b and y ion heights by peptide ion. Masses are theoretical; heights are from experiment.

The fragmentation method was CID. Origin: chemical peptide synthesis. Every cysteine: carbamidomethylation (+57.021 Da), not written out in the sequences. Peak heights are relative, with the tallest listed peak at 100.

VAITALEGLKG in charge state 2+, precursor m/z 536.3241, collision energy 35
(171.113,11) "b2"
(204.134,17) "y2"
(284.197,14) "b3"
(317.218,2) "y3"
(344.205,1) "y7++"
(374.240,35) "y4"
(385.245,14) "b4"
(451.271,32) "y9++"
(456.282,23) "b5"
(486.790,3) "y10++"
(498.808,58) "b10++"
(503.282,27) "y5"
(569.366,31) "b6"
(616.366,29) "y6"
(687.404,24) "y7"
(698.408,22) "b7"
(755.430,11) "b8"
(788.451,56) "y8"
(868.514,100) "b9"
(901.535,55) "y9"
(972.572,5) "y10"

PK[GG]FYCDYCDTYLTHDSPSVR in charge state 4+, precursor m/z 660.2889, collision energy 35
(244.137,1) "b3++"
(300.151,2) "y8+++"
(325.668,3) "b4++"
(340.198,5) "b2"
(392.200,8) "y10+++"
(399.199,4) "y7++"
(405.684,7) "b5++"
(449.723,6) "y8++"
(458.272,4) "y4"
(463.197,17) "b6++"
(464.225,4) "y12+++"
(487.266,4) "b3"
(506.265,8) "y9++"
(517.568,39) "y13+++"
(544.729,50) "b7++"
(545.304,34) "y5"
(571.923,37) "y14+++"
(587.796,15) "y10++"
(610.265,13) "y15+++"
(624.744,23) "b8++"
(638.320,20) "y11++"
(650.330,7) "b4"
(682.258,11) "b9++"
(695.833,63) "y12++"
(698.617,2) "b15+++"
(717.963,3) "y17+++"
(727.628,2) "b16+++"
(732.782,9) "b10++"
(759.979,1) "b17+++"
(766.986,21) "y18+++"
(775.849,100) "y13++"
(797.390,3) "y7"
(810.360,7) "b5"
(814.313,4) "b11++"
(857.380,30) "y14++"
(870.855,1) "b12++"
(898.438,2) "y8"
(914.894,12) "y15++"
(921.379,2) "b13++"
(925.387,23) "b6"
(989.909,2) "b14++"
(1088.451,8) "b7"
(1090.938,2) "b16++"
(1174.585,2) "y10"

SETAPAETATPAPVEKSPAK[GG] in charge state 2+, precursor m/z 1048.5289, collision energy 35
(332.193,2) "y2"
(429.246,20) "y3"
(516.278,7) "y4"
(557.257,2) "b6"
(569.317,1) "y10++"
(644.373,14) "y5"
(686.299,5) "b7"
(770.404,2) "y14++"
(773.415,14) "y6"
(787.347,2) "b8"
(805.923,2) "y15++"
(854.449,72) "y16++"
(858.384,3) "b9"
(872.484,1) "y7"
(882.936,1) "b18++"
(889.968,14) "y17++"
(918.455,3) "b19++"
(940.492,15) "y18++"
(959.432,12) "b10"
(969.536,34) "y8"
(1040.573,2) "y9"
(1127.521,7) "b12"
(1137.626,100) "y10"
(1238.674,33) "y11"
(1309.711,11) "y12"
(1323.643,3) "b14"
(1410.759,20) "y13"
(1452.685,3) "b15"
(1539.801,9) "y14"
(1580.780,5) "b16"
(1610.838,1) "y15"
(1667.812,15) "b17"
(1707.891,14) "y16"
(1835.902,9) "b19"

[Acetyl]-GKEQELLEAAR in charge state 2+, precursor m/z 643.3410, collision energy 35
(228.134,8) "b2"
(246.156,11) "y2"
(280.164,1) "y5++"
(317.193,40) "y3"
(357.177,25) "b3"
(401.227,1) "y7++"
(420.727,3) "b7++"
(446.236,63) "y4"
(465.256,2) "y8++"
(485.235,13) "b4"
(529.777,3) "y9++"
(556.285,2) "b10++"
(559.320,85) "y5"
(593.825,30) "y10++"
(614.278,18) "b5"
(672.404,80) "y6"
(727.362,16) "b6"
(801.446,69) "y7"
(840.446,22) "b7"
(929.505,100) "y8"
(969.489,12) "b8"
(1040.526,20) "b9"
(1058.548,71) "y9"
(1111.563,6) "b10"

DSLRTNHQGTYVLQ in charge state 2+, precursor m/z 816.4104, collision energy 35
(260.160,2) "y2"
(472.251,2) "b4"
(476.733,3) "b8++"
(505.244,2) "b9++"
(522.292,1) "y4"
(555.768,6) "b10++"
(573.299,2) "b5"
(623.340,6) "y5"
(637.300,25) "b11++"
(680.361,2) "y6"
(687.342,100) "b6"
(715.381,2) "y12++"
(743.376,80) "b13++"
(758.897,19) "y13++"
(808.420,6) "y7"
(824.401,9) "b7"
(945.479,3) "y8"
(952.460,13) "b8"
(1009.481,3) "b9"
(1110.529,3) "b10"
(1160.569,1) "y10"
(1273.592,4) "b11"
(1372.660,6) "b12"
(1485.745,3) "b13"

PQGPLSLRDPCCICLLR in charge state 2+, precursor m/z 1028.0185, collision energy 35
(561.318,1) "y4"
(674.402,1) "y5"
(691.321,1) "b12++"
(834.432,2) "y6"
(849.494,4) "b8"
(886.952,2) "y14++"
(915.463,6) "y15++"
(964.521,87) "b9"
(979.492,1) "y16++"
(1091.516,100) "y8"
(1206.543,4) "y9"
(1494.719,1) "b13"
(1880.918,3) "b16"

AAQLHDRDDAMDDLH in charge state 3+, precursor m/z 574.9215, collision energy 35
(269.161,14) "y2"
(271.140,3) "b3"
(384.188,4) "y3"
(396.709,1) "b7++"
(454.223,4) "b8++"
(499.215,2) "y4"
(511.736,14) "b9++"
(521.283,12) "b5"
(544.227,5) "y9++"
(547.255,12) "b10++"
(601.741,8) "y10++"
(612.775,3) "b11++"
(630.255,2) "y5"
(636.310,3) "b6"
(670.288,29) "b12++"
(701.292,5) "y6"
(726.812,16) "y12++"
(727.802,100) "b13++"
(784.344,19) "b14++"
(790.842,4) "y13++"
(816.319,2) "y7"

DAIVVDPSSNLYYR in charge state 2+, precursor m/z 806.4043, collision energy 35
(300.155,28) "b3"
(338.182,9) "y2"
(399.224,46) "b4"
(451.722,2) "y7++"
(498.292,37) "b5"
(500.248,4) "y8++"
(501.246,12) "y3"
(557.762,6) "y9++"
(607.296,2) "y10++"
(613.319,28) "b6"
(614.330,11) "y4"
(656.830,41) "y11++"
(710.372,8) "b7"
(713.372,19) "y12++"
(728.373,6) "y5"
(748.891,6) "y13++"
(797.404,67) "b8"
(815.405,5) "y6"
(884.436,3) "b9"
(902.437,5) "y7"
(998.479,3) "b10"
(999.489,88) "y8"
(1111.563,9) "b11"
(1114.516,100) "y9"
(1213.585,52) "y10"
(1274.626,7) "b12"
(1312.653,12) "y11"
(1437.690,5) "b13"

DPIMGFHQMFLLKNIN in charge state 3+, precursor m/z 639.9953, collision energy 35
(213.087,4) "b2"
(326.171,34) "b3"
(357.729,4) "y6++"
(360.188,2) "y3"
(431.263,4) "y7++"
(457.212,21) "b4"
(463.713,9) "b8++"
(488.283,30) "y4"
(496.784,2) "y8++"
(514.233,7) "b5"
(529.233,12) "b9++"
(601.367,68) "y5"
(602.768,46) "b10++"
(659.310,27) "b11++"
(661.301,7) "b6"
(702.876,20) "y11++"
(714.451,48) "y6"
(715.852,27) "b12++"
(731.387,98) "y12++"
(779.899,5) "b13++"
(796.907,100) "y13++"
(836.921,12) "b14++"
(853.449,68) "y14++"
(861.519,30) "y7"
(893.463,89) "b15++"
(926.419,5) "b8"
(992.560,11) "y8"
(1057.459,11) "b9"
(1204.528,7) "b10"
(1317.612,4) "b11"
(1430.696,5) "b12"

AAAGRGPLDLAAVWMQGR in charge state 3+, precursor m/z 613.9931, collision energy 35
(175.119,2) "y1"
(232.140,7) "y2"
(271.140,2) "b4"
(339.163,6) "y5++"
(360.199,21) "y3"
(388.697,9) "y6++"
(405.217,2) "b9++"
(424.216,2) "y7++"
(427.241,7) "b5"
(459.734,2) "y8++"
(461.759,10) "b10++"
(484.263,5) "b6"
(491.239,41) "y4"
(497.277,31) "b11++"
(516.276,2) "y9++"
(532.796,46) "b12++"
(573.790,7) "y10++"
(581.315,8) "b7"
(582.330,100) "b13++"
(675.370,34) "b14++"
(677.319,68) "y5"
(678.858,6) "y12++"
(694.399,1) "b8"
(740.890,29) "b15++"
(776.387,46) "y6"
(785.420,3) "y14++"
(804.919,28) "b16++"
(809.426,2) "b9"
(813.930,6) "y15++"
(833.430,13) "b17++"
(847.424,18) "y7"
(849.449,2) "y16++"
(884.967,1) "y17++"
(918.461,2) "y8"
(922.510,2) "b10"
(993.548,3) "b11"
(1064.585,7) "b12"
(1163.653,5) "b13"

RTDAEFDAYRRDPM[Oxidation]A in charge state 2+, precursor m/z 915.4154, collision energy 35
(334.143,6) "y3"
(373.183,11) "b3"
(453.701,2) "b8++"
(498.240,1) "y8++"
(535.233,2) "b9++"
(555.753,3) "y9++"
(573.263,6) "b5"
(605.271,2) "y5"
(613.283,5) "b10++"
(691.334,12) "b11++"
(693.809,4) "y11++"
(720.331,2) "b6"
(729.328,3) "y12++"
(748.847,100) "b12++"
(761.372,1) "y6"
(786.841,2) "y13++"
(797.374,1) "b13++"
(835.358,23) "b7"
(837.365,2) "y14++"
(870.892,10) "b14++"
(906.395,74) "b8"
(995.473,16) "y8"
(1069.458,1) "b9"
(1225.560,6) "b10"
(1257.568,3) "y10"
(1457.648,10) "y12"
(1496.688,3) "b12"
(1572.675,1) "y13"

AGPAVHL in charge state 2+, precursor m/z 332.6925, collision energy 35
(129.066,3) "b2"
(269.161,100) "y2"
(297.156,5) "b4"
(368.229,4) "y3"
(439.266,2) "y4"
(533.283,1) "b6"
(536.319,9) "y5"
(593.341,1) "y6"